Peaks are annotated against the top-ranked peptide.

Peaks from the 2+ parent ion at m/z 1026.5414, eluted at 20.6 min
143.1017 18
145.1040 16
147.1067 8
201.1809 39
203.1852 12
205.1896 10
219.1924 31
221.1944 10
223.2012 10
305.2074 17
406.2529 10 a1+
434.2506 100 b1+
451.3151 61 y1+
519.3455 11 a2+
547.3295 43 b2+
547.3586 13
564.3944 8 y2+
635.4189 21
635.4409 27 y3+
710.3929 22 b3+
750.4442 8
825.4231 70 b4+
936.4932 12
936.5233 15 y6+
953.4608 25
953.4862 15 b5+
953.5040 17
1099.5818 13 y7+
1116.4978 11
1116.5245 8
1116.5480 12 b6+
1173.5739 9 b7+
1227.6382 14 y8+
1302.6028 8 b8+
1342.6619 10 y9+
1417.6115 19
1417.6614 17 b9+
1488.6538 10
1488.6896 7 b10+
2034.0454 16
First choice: [iTRAQ8plex]-EIYDQYGEDALK[iTRAQ8plex], probability 95%
Formula: C78[13C]14H142N20[15N]2O30; Backbone bonds with an ion: 11 of 11; Order not shown by the fragments: none

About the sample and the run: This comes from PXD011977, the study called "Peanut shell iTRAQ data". Sample species: Arachis hypogaea. The sample: run type: fraction series; material: shell; extract: high-pH reversed-phase peptide fraction; itraq channels: mixed treatment conditions. Proteolytic enzyme: trypsin. The data come from TripleTOF 5600.